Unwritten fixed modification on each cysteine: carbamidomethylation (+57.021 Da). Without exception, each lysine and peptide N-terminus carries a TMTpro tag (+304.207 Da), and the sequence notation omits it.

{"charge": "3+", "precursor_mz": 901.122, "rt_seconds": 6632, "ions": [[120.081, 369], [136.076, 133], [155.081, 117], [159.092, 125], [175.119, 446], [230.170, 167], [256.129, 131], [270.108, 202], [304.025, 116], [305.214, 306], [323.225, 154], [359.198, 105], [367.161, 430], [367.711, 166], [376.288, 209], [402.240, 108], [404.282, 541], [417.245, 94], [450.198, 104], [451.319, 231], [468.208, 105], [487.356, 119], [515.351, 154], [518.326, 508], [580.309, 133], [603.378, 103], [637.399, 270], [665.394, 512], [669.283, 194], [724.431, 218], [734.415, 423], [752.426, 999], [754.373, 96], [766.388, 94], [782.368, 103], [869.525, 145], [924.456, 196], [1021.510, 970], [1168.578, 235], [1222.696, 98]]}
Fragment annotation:
m/z 752.426: b4
m/z 1021.510: y8
m/z 404.282: b1
m/z 665.394: b3
m/z 518.326: b2
m/z 175.119: y1
m/z 367.161: PPGD internal
m/z 734.415: b4-H2O
m/z 120.081: immonium F
m/z 305.214: cleaved tag
m/z 637.399: a3
m/z 1168.578: y9
m/z 724.431: a4
m/z 376.288: a1
m/z 270.108: PGD internal
m/z 924.456: y7
m/z 580.309: y4
m/z 136.076: immonium Y
m/z 256.129: PGT internal
m/z 159.092: immonium W
m/z 155.081: PG internal
m/z 468.208: PPGDT internal
m/z 417.245: y3
m/z 766.388: y5
Best hit: VNFSPPGDTSNLFPGTWYLER 99%
Calculated mass: 2700.3509 Da | Explained intensity: 78% | Backbone bonds with an ion: 11 of 20 | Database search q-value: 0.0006 | Measured neutral mass: 2700.344 Da | Order not shown by the fragments: P5-L12, G15-T16, L19-E20

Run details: The specimen is from Rattus norvegicus. Conditions of this sample: strain: Wistar (RjHan:WI), male; material: liver; fraction: 1. Protein digestion was performed with trypsin. Instrument = Q Exactive HF; fragmentation = HCD.